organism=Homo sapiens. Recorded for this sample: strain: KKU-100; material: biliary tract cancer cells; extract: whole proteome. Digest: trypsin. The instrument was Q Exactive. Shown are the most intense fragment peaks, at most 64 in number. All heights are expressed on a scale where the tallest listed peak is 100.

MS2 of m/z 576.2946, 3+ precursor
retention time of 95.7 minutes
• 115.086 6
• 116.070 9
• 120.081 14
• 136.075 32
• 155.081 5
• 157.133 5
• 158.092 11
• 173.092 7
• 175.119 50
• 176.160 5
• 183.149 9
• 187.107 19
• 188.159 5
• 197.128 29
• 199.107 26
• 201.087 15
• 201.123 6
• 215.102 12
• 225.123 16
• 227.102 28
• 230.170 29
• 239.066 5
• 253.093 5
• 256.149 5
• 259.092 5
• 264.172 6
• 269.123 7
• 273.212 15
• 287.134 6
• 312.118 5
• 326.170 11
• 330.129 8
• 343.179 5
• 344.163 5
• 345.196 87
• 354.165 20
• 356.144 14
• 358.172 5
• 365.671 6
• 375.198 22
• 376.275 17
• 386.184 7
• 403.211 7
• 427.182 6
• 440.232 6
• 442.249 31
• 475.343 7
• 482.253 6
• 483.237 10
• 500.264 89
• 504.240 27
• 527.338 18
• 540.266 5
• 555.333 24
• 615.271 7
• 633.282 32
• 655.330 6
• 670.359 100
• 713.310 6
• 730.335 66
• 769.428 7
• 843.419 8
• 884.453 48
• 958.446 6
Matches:
* [TMT6plex]-DPIDVDLPEEAER - near certain
Mods: a TMT 6/10/11-plex tag on the N-terminus | Error: -0.2 ppm | Matched intensity: 67% | Cleavages seen: 11 of 12 | Taxon: Homo sapiens | Stretches of unproven order: A11-E12
Fragment assignments: 670.359 b4 | 345.196 b1 | 730.335 y6 | 175.119 y1 | 884.453 b6 | 633.282 y5 | 442.249 b2 | 230.170 cleaved tag | 227.102 int(PE) | 504.240 y4 | 199.107 int(PE-CO) | 555.333 b3 | 375.198 y3 | 187.107 int(DV-CO) | 527.338 a3 | 201.087 int(EA) | 356.144 int(PEE) | 215.102 int(DV) | 158.092 y1-NH3 | 326.170 int(PID) | 843.419 y7 | 330.129 int(DVD) | 615.271 y5-H2O | 173.092 int(EA-CO) | 769.428 b5 | 427.182 int(PEEA) | 365.671 y6++ | 713.310 y6-NH3 | 287.134 y2-NH3 | 958.446 y8 | 540.266 int(PIDVD) | 259.092 int(EE) | 358.172 y3-NH3